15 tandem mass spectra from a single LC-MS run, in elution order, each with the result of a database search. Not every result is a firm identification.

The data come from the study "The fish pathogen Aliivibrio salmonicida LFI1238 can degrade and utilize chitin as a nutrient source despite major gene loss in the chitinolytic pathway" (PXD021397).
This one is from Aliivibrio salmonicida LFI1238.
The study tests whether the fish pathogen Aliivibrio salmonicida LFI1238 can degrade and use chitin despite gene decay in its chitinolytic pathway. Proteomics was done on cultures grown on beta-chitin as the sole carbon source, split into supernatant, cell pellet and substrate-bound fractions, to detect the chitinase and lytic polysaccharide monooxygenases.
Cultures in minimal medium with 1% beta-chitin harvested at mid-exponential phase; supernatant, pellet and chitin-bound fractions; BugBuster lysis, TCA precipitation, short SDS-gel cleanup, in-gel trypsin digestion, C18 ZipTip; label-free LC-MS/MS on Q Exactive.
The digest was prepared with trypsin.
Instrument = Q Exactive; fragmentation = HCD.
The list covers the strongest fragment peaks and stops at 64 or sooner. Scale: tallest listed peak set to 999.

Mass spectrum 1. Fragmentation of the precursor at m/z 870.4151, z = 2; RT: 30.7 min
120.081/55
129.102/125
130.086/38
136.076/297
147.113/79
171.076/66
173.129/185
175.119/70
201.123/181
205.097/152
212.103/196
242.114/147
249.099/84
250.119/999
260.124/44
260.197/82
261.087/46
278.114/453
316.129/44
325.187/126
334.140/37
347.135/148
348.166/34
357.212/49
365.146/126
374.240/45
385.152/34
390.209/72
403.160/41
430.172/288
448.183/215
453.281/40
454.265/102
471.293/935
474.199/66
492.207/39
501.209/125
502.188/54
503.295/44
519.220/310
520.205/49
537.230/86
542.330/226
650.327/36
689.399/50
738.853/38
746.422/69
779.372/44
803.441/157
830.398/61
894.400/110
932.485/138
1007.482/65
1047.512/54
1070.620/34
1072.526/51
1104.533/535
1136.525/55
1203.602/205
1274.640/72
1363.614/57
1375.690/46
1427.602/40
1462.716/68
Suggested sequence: (cam)-GYSTAVGDEGGFAPNLK
Certainty: 60%
Interpreted peaks:
147.11 y1
260.20 y2
374.24 y3
471.29 y4
542.33 y5
689.40 y6
746.42 y7
803.44 y8
932.49 y9
1047.51 y10
1104.53 y11
1203.60 y12
1274.64 y13
1375.69 y14
1462.72 y15
278.11 b2
365.15 b3
537.23 b5
129.10 y1-H2O
130.09 y1-NH3
357.21 y3-NH3
453.28 y4-H2O
454.27 y4-NH3
347.14 b3-H2O
448.18 b4-H2O
519.22 b5-H2O
250.12 a2
205.10 int. GF
212.10 int. PN
242.11 int. STA-H2O
260.12 int. STA
325.19 int. PNL
120.08 immonium F
136.08 immonium Y

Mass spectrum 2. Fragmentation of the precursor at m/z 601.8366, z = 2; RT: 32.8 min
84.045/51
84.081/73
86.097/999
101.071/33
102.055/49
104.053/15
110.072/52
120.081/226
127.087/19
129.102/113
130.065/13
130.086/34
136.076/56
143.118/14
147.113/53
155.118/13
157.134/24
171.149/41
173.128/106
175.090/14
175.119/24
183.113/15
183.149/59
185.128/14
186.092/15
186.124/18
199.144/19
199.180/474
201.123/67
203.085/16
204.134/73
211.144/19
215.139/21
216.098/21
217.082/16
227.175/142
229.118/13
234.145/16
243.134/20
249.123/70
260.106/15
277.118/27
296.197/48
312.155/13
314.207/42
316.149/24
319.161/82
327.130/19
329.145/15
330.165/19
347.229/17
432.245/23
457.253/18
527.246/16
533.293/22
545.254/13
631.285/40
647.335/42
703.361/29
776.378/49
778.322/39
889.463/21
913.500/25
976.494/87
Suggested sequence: LLSLENTIN(deam)GK
Certainty: 99%
Bond coverage: 9 of 10
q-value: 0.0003
Interpreted peaks:
147.11 y1
204.13 y2
319.16 y3
432.25 y4
533.29 y5
647.34 y6
776.38 y7
889.46 y8
976.49 y9
227.18 b2
314.21 b3
129.10 y1-H2O
130.09 y1-NH3
186.12 y2-H2O
296.20 b3-H2O
199.18 a2
173.13 int. LS-CO
183.11 int. LS-H2O
201.12 int. LS
215.14 int. TI
216.10 int. NT
229.12 int. IN(deam)
243.13 int. LE
312.16 int. SLE-H2O
330.17 int. SLE
84.05 immonium E-H2O
84.08 immonium K-NH3
86.10 immonium L/I
102.06 immonium E

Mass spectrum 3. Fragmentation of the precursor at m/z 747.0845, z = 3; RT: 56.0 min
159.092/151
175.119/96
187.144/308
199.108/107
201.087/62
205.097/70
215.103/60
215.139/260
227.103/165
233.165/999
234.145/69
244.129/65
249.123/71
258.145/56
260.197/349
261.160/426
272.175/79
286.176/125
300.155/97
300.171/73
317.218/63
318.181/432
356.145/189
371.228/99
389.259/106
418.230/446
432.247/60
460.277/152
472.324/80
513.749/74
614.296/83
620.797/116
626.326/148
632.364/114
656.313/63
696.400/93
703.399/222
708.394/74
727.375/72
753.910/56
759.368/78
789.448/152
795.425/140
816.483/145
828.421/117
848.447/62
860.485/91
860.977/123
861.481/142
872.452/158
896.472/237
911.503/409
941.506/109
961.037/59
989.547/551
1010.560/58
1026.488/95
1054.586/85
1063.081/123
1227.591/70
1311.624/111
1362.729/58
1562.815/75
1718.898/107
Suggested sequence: LFGVTTLDVIRSETFVAELK as its M+1 isotope
Certainty: 90%
Bond coverage: 9 of 19
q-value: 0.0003
Interpreted peaks:
260.20 y2
460.28 y4
696.40 y12++
753.91 y13++
860.98 y15++
911.50 y16++
961.04 y17++
989.55 y18++
1063.08 y19++
261.16 b2
318.18 b3
371.23 y3-H2O
789.45 y7-H2O
300.17 b3-H2O
233.17 a2
187.14 int. TL-CO
201.09 int. AE
205.10 int. FG
215.10 int. DV
215.14 int. TL
249.12 int. TF
258.15 int. GVT
300.16 int. VAE
861.48 y15++ iso1

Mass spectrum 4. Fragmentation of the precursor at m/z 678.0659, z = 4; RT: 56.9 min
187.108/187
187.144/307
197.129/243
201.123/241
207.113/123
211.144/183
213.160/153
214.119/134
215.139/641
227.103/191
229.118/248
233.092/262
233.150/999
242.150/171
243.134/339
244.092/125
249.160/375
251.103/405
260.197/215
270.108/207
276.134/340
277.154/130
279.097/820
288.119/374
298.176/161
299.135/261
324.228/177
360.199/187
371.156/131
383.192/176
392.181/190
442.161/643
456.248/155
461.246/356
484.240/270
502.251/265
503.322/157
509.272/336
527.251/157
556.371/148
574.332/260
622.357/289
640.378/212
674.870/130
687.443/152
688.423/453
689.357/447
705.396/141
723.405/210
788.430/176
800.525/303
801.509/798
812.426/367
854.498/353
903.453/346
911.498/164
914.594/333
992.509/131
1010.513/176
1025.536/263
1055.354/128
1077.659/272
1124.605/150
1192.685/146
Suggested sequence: GVIDPEFEDAAFQLVNVGDHSGLVK + an iron(III) ion in place of three protons (+52.911 Da) (site open)
Certainty: 40%
Interpreted peaks:
503.32 y5
640.38 y6
812.43 y8
911.50 y9
456.25 y9++
1025.54 y10
1124.61 y11
1055.35 b9
674.87 y13-NH3++

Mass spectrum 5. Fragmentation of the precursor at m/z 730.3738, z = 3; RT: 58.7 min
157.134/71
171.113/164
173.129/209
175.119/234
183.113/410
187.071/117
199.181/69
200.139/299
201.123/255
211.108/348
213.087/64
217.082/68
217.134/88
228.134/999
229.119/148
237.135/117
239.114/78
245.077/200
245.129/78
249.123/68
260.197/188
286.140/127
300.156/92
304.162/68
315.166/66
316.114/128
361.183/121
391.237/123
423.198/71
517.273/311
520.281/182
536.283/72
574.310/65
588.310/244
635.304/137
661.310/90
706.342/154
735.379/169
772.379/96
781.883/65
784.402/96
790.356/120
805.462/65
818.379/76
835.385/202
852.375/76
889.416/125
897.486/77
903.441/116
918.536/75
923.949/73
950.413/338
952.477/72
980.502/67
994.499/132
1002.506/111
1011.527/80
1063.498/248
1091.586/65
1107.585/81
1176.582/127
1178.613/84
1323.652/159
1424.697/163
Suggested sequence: LNLGEVHTFILDEADEMLK as its M+2 isotope
Certainty: 99%
Bond coverage: 13 of 18
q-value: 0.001
Interpreted peaks:
260.20 y2
391.24 y3
520.28 y4
635.30 y5
706.34 y6
835.39 y7
950.41 y8
1063.50 y9
1176.58 y10
1323.65 y11
1424.70 y12
923.95 y16++
228.13 b2
1011.53 b9
772.38 y13-H2O++
211.11 b2-NH3
994.50 b9-NH3
1107.59 b10-NH3
200.14 a2
171.11 int. LG
187.07 int. GE
201.12 int. EV-CO
217.08 int. DE-CO
229.12 int. EV
237.14 int. VH
239.11 int. HT
245.08 int. DE
249.12 int. TF
286.14 int. GEV
300.16 int. LGE
316.11 int. DEA
423.20 int. GEVH

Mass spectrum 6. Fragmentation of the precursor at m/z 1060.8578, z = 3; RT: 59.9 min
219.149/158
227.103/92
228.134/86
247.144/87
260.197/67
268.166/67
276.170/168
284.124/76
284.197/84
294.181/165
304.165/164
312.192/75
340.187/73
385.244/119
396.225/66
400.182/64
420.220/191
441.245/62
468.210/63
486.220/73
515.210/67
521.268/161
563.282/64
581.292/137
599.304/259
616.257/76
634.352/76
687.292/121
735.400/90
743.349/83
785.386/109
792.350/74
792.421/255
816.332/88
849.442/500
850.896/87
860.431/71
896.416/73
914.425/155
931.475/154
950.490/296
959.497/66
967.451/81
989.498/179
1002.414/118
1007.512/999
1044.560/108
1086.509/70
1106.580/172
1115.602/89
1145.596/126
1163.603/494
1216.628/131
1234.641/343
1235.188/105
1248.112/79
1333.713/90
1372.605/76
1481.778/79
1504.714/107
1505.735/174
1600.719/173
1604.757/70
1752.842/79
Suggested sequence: TTGPEIWEATDGNIDVFVAGVGTGGTLTGTSR as its M+1 isotope
Certainty: 99%
Bond coverage: 19 of 31
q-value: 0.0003
Interpreted peaks:
420.22 y4
521.27 y5
634.35 y6
735.40 y7
792.42 y8
849.44 y9
950.49 y10
1007.51 y11
1106.58 y12
1163.60 y13
1234.64 y14
1333.71 y15
486.22 b5
599.30 b6
785.39 b7
914.43 b8
1086.51 b10
1372.61 b13
1600.72 b15
989.50 y11-H2O
1145.60 y13-H2O
1216.63 y14-H2O
468.21 b5-H2O
581.29 b6-H2O
896.42 b8-H2O
967.45 b9-H2O
219.15 int. VF-CO
227.10 int. PE
228.13 int. NI
247.14 int. VF
284.12 int. GPE
340.19 int. PEI
400.18 int. DGNI

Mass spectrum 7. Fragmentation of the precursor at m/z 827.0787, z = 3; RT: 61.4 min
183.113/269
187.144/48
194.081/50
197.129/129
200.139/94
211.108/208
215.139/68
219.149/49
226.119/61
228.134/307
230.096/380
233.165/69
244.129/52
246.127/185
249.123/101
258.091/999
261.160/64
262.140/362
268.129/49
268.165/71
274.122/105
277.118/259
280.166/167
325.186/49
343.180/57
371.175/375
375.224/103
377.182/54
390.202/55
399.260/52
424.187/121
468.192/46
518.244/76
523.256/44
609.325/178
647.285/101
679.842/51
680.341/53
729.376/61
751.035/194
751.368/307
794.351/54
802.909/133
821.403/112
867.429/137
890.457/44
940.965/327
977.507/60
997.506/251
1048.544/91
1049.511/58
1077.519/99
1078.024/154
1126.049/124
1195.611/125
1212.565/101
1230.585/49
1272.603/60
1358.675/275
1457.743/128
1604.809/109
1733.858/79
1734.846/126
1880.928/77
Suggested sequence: LNPC(cam)IFEFVYFARPDSFIDK as its M+1 isotope
Certainty: 99%
Bond coverage: 15 of 19
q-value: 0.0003
Interpreted peaks:
262.14 y2
375.22 y3
609.33 y5
821.40 y7
977.51 y8
1048.54 y9
1195.61 y10
1358.68 y11
679.84 y11++
1457.74 y12
729.38 y12++
1604.81 y13
802.91 y13++
1733.86 y14
867.43 y14++
1880.93 y15
940.97 y15++
997.51 y16++
1077.52 y17++
1126.05 y18++
751.04 y18+++
228.13 b2
325.19 b3
244.13 y2-H2O
211.11 b2-NH3
468.19 b4-NH3
200.14 a2
230.10 int. PC(cam)-CO
233.17 int. IF-CO
246.13 int. C(cam)I-CO
249.12 int. FE-CO
258.09 int. PC(cam)
261.16 int. IF
274.12 int. C(cam)I
277.12 int. FE
371.18 int. PC(cam)I
390.20 int. IFE
424.19 int. FEF
518.24 int. PC(cam)IF
523.26 int. FEFV
647.29 int. PC(cam)IFE
794.35 int. PC(cam)IFEF
680.34 y11++ iso1
751.37 y18+++ iso1
1078.02 y17++ iso1

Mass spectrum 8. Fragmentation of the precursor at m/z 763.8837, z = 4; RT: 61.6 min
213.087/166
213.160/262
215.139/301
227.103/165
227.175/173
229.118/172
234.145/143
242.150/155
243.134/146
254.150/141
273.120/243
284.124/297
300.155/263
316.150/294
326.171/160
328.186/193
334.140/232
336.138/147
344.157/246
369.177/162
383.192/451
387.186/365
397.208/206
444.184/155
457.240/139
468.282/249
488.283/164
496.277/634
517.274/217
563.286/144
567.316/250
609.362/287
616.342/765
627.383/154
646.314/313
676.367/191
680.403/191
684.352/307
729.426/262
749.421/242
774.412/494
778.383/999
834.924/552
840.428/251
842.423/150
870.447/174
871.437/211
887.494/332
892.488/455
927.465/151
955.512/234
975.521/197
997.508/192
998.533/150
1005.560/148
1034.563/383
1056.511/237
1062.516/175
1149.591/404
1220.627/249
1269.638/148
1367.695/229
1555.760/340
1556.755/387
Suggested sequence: LPDAVIAC(cam)VGGGSNAIGMFADFIKEENVR as its M+2 isotope
Certainty: 99%
Bond coverage: 19 of 28
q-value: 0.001
Interpreted peaks:
517.27 y4
646.31 y5
774.41 y6
887.49 y7
1034.56 y8
1149.59 y9
1220.63 y10
1367.70 y11
684.35 y11++
1555.76 y13
778.38 y13++
834.92 y14++
870.45 y15++
927.47 y16++
1056.51 y20++
326.17 b3
397.21 b4
496.28 b5
609.36 b6
680.40 b7
840.43 b8
468.28 a5
213.09 int. PD
213.16 int. VI
242.15 int. AIG
273.12 int. SNA
284.12 int. PDA
334.14 int. FAD
336.14 int. GMF
369.18 int. KEE-H2O
383.19 int. PDAV
387.19 int. KEE
567.32 int. PDAVIA
1556.76 y13 iso1

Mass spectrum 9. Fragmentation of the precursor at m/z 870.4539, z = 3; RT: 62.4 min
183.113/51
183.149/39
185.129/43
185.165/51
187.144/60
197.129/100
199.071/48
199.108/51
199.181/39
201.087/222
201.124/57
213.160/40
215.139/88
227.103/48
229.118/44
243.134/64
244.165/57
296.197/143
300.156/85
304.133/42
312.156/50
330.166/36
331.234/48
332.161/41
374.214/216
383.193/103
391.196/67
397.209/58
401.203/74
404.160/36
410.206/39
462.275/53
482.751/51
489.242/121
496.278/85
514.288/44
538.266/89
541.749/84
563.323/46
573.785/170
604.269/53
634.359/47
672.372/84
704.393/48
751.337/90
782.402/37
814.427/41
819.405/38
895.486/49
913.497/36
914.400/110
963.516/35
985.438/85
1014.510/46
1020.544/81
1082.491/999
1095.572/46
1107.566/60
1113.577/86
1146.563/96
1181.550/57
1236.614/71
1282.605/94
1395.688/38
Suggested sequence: FPNSLIM(ox)QQALIESGSELATMALK as its M+1 isotope
Certainty: 90%
Bond coverage: 11 of 23
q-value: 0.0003
Interpreted peaks:
331.23 y3
462.28 y4
563.32 y5
634.36 y6
963.52 y9
1020.54 y10
1107.57 y11
1236.61 y12
672.37 b6
819.41 b7
1146.56 b10

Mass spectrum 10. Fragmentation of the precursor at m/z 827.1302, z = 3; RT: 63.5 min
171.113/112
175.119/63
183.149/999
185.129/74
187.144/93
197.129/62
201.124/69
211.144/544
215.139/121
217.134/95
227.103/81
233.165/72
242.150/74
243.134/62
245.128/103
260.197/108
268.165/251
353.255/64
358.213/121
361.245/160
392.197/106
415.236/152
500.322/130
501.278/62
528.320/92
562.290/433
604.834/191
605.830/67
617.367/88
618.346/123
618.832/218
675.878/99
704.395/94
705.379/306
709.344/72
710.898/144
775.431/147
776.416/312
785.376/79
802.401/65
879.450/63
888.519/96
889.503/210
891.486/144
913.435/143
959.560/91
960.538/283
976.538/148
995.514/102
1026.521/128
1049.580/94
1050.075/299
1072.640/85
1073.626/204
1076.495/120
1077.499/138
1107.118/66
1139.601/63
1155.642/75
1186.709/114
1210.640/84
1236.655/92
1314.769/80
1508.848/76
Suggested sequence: GLPIFGIC(cam)LGHQILALASGAQ(deam)TIK
Certainty: 95%
Bond coverage: 16 of 23
Interpreted peaks:
260.20 y2
361.25 y3
618.35 y6
705.38 y7
776.42 y8
889.50 y9
960.54 y10
1073.63 y11
1186.71 y12
1314.77 y13
1508.85 y15
891.49 y17++
976.54 y19++
1050.08 y20++
171.11 b2
268.17 b3
528.32 b5
500.32 a5
358.21 int. PIF
415.24 int. PIFG

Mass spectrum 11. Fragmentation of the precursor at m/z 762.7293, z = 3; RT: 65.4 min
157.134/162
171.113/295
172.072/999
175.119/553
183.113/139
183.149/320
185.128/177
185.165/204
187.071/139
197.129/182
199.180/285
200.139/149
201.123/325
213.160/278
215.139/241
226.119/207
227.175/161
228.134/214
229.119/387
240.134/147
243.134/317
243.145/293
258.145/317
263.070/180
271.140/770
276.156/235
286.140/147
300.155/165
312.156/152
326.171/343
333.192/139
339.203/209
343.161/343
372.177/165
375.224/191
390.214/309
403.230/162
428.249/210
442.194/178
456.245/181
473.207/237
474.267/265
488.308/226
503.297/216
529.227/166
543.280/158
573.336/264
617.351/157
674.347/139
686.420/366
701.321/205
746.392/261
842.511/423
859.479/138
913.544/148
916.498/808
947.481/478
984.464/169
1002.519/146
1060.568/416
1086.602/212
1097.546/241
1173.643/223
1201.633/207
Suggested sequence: GNVLDPIDM(ox)IDGIGLEELVEK as its M+1 isotope
Certainty: 99%
Bond coverage: 11 of 20
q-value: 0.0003
Interpreted peaks:
276.16 y2
375.22 y3
488.31 y4
617.35 y5
746.39 y6
859.48 y7
916.50 y8
1086.60 y10
1201.63 y11
172.07 b2
271.14 b3
258.15 y2-H2O
243.15 a3
228.13 int. GIG
286.14 int. IDG
300.16 int. GLE
326.17 int. LDP
343.16 int. DGIG
372.18 int. LEE
473.21 int. PIDM(ox)
701.32 int. PIDM(ox)ID

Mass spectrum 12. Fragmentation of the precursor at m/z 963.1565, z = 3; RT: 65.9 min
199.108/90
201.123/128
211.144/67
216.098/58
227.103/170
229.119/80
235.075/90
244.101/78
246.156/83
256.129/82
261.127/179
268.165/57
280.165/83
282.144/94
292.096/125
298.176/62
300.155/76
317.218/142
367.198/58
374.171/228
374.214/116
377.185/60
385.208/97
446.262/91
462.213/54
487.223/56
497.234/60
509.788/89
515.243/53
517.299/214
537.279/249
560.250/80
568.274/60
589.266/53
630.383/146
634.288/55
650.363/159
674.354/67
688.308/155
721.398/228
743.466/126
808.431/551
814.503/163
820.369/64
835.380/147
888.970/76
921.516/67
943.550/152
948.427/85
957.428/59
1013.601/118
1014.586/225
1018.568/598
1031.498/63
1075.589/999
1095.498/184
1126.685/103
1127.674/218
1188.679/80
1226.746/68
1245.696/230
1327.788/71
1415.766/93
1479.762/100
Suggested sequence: EVASQANDAAGDGTTTATVLAQ(deam)AIIAEGLK
Certainty: 99%
Bond coverage: 15 of 29
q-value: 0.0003
Interpreted peaks:
317.22 y3
446.26 y4
517.30 y5
630.38 y6
743.47 y7
814.50 y8
943.55 y9
1014.59 y10
1127.67 y11
1226.75 y12
1327.79 y13
229.12 b2
300.16 b3
515.24 b5
957.43 b10
282.14 b3-H2O
497.23 b5-H2O
568.27 b6-H2O
201.12 a2
385.21 int. LAQ(deam)A

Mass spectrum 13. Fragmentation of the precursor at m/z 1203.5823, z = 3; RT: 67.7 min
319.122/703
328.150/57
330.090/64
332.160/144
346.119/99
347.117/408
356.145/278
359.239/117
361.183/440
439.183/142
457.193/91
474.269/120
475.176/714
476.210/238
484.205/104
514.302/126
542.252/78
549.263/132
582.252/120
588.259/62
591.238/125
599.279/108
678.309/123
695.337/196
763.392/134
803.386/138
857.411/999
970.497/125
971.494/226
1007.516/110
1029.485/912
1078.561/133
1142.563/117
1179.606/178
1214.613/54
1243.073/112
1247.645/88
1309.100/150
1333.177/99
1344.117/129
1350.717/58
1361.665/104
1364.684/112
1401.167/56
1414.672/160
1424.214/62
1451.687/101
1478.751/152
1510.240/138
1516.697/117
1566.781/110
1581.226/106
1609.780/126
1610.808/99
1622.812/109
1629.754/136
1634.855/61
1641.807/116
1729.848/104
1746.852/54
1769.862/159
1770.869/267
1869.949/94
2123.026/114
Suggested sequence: C(cam)WQLGDANPIAFIHDVGAGGISNALPELVDDGER as its M+2 isotope
Certainty: 90%
Bond coverage: 13 of 33
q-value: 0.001
Interpreted peaks:
361.18 y3
476.21 y4
591.24 y5
803.39 y7
1029.49 y9
1142.56 y10
1414.67 y13
1641.81 y16
1769.86 y18
1424.21 y28++
1510.24 y30++
1566.78 y31++
347.12 b2
475.18 b3
588.26 b4
319.12 a2
1770.87 y18 iso1

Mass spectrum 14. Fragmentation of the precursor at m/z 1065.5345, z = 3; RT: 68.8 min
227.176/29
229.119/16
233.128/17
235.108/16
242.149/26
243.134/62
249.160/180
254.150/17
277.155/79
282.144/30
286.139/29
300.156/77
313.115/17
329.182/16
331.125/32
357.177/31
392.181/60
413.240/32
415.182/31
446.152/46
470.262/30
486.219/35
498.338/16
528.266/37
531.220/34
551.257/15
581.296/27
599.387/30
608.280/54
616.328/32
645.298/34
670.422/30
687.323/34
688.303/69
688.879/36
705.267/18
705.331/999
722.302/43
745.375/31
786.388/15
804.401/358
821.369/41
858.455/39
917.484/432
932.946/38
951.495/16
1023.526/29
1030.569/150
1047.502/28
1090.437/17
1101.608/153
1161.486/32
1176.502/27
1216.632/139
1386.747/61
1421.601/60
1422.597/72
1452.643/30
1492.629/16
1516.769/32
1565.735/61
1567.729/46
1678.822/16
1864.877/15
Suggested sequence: YIDSQDVESKGTEILEGLDAILVPGGFGDR as its M+1 isotope
Certainty: 99%
Bond coverage: 17 of 29
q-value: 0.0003
Interpreted peaks:
551.26 y5
608.28 y6
705.33 y7
804.40 y8
917.48 y9
1030.57 y10
1101.61 y11
1216.63 y12
1386.75 y14
277.16 b2
392.18 b3
722.30 b6
821.37 b7
1452.64 b13
1565.74 b14
1678.82 b15
1864.88 b17
932.95 b17++
687.32 y7-H2O
688.30 y7-NH3
786.39 y8-H2O
705.27 b6-NH3
249.16 a2
227.18 int. IL
229.12 int. ID
243.13 int. EI
254.15 int. VPG
282.14 int. LEG-H2O
286.14 int. GLD
300.16 int. LEG
313.12 int. DSQ-H2O
331.13 int. DSQ
357.18 int. GLDA
413.24 int. ILEG
415.18 int. EGLD
446.15 int. DSQD
531.22 int. PGGFGD

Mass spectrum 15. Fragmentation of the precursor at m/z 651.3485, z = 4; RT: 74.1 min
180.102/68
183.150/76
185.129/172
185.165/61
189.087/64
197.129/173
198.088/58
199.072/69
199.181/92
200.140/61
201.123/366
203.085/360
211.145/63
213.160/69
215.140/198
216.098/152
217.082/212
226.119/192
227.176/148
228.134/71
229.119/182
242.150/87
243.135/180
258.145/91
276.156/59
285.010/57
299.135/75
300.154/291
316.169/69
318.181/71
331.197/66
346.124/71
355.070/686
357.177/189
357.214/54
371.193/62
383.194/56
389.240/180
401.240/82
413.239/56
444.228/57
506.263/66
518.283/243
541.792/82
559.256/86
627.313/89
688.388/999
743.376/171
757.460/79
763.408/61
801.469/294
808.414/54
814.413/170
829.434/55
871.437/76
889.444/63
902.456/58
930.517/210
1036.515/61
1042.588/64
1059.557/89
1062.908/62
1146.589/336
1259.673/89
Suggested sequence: AMLQDIAALTAGSVISEEIGLELEK as its M+1 isotope
Certainty: 99%
Bond coverage: 15 of 24
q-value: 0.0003
Interpreted peaks:
276.16 y2
389.24 y3
518.28 y4
688.39 y6
801.47 y7
401.24 y7++
930.52 y8
1059.56 y9
1146.59 y10
1259.67 y11
203.09 b2
316.17 b3
444.23 b4
559.26 b5
743.38 b7
814.41 b8
258.15 y2-H2O
829.43 y16-NH3++
185.13 int. IA
185.17 int. VI-CO
189.09 int. SE-CO
197.13 int. LT-H2O
198.09 int. AGS-H2O
199.07 int. SE-H2O
201.12 int. IS
213.16 int. VI
215.14 int. LT
216.10 int. AGS
217.08 int. SE
229.12 int. DI
242.15 int. LQ
243.14 int. EI
300.15 int. DIA
346.12 int. SEE
357.18 int. LQD
357.21 int. AALT
371.19 int. DIAA
413.24 int. EIGL